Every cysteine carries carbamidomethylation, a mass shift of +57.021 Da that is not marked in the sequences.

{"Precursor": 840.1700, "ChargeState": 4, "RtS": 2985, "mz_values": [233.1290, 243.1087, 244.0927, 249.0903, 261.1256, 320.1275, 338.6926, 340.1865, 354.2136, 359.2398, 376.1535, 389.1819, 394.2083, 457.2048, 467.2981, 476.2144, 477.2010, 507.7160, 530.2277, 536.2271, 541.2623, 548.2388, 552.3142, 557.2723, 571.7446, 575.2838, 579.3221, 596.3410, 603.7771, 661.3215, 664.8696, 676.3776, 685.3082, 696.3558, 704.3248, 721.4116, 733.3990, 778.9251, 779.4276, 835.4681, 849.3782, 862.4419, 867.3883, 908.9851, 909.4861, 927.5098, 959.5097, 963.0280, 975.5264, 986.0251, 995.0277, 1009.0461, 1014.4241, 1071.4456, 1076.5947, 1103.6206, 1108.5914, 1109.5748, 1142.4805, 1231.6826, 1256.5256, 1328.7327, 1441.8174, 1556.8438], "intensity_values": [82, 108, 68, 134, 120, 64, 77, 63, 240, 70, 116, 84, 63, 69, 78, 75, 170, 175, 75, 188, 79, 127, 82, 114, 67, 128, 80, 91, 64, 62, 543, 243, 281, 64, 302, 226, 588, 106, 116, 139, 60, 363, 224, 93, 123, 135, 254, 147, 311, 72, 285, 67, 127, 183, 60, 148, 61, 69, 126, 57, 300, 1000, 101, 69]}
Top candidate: PYQSVEYM[Oxidation]GANIATM[Oxidation]LDIPQKLEGPGYALR
Chance of being right: 0.50
Not ruled out: YPQSVEYM[Oxidation]GANIATM[Oxidation]LDIPQKLEGPGYALR - 0.25; other - 0.25
Two adjacent residues could be the other way round.
Observed mass: 3356.651 Da
Interpreted peaks, taking the likeliest candidate: 359.2398: y_3 | 579.3221: y_5 | 676.3776: y_6 | 338.6926: y_6++ | 733.3990: y_7 | 862.4419: y_8 | 975.5264: y_9 | 1103.6206: y_10 | 552.3142: y_10++ | 1231.6826: y_11 | 1328.7327: y_12 | 664.8696: y_12++ | 1441.8174: y_13 | 721.4116: y_13++ | 1556.8438: y_14 | 778.9251: y_14++ | 835.4681: y_15++ | 908.9851: y_16++ | 959.5097: y_17++ | 995.0277: y_18++ | 1108.5914: y_20++ | 261.1256: b_2 | 389.1819: b_3 | 476.2144: b_4 | 575.2838: b_5 | 704.3248: b_6 | 867.3883: b_7 | 1014.4241: b_8 | 1071.4456: b_9 | 1142.4805: b_10 | 1256.5256: b_11 | 927.5098: y_17-CH4SO++ | 963.0280: y_18-CH4SO++ | 986.0251: y_18-H2O++ | 1076.5947: y_20-CH4SO++ | 557.2723: b_5-H2O | 849.3782: b_7-H2O | 233.1290: a_2 | 243.1087: int. GAN | 249.0903: int. TM[Oxidation] | 320.1275: int. ATM[Oxidation] | 354.2136: int. PQK | 376.1535: int. M[Oxidation]LD | 467.2981: int. IPQK | 477.2010: int. TM[Oxidation]LD | 596.3410: int. PQKLE | 779.4276: y_14++ isotope | 909.4861: y_16++ isotope

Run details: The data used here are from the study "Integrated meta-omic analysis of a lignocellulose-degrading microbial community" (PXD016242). Recorded for this sample: organism: SEM1b microbial consortium (Ruminiclostridium thermocellum, Coprothermobacter proteolyticus, Methanothermobacter thermautotrophicus and others); material: cells from culture; medium: spruce cellulose medium; time: 23 h. Proteolysis was carried out with trypsin. Instrument: Q Exactive, HCD.